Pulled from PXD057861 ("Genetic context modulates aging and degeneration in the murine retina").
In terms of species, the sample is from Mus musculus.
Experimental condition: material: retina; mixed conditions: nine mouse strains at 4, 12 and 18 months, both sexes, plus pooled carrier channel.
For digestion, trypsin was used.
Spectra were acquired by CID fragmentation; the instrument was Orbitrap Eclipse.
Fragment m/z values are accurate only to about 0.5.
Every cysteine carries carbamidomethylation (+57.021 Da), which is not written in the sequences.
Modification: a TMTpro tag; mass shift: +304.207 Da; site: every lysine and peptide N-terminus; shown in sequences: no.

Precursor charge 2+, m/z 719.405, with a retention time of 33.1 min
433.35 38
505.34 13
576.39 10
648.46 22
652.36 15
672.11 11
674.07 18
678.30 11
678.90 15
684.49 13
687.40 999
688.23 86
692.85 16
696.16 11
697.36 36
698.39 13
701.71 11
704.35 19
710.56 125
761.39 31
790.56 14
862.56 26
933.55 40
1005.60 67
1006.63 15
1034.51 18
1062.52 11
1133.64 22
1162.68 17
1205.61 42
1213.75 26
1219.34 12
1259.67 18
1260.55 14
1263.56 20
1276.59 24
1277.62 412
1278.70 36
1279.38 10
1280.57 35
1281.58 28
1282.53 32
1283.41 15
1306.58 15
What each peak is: 505.34 y4 | 1005.60 y9 | 433.35 b1 +Q | 648.46 b3 +SQ | 761.39 b4 +L | 862.56 b5 +T | 933.55 b6 +A | 1162.68 b8 +TQ | 710.56 parent-H2O(2+)
Potential peptides:
- QSQLTATQTR (0.90)
Molecular formula: C53[13C]7H105N17[15N]2O21
Calculated monoisotopic mass: 1436.7908 Da
Share of listed intensity explained: 15%
Backbone bonds with an ion: 6 of 9
Termini: one end was not made by the enzyme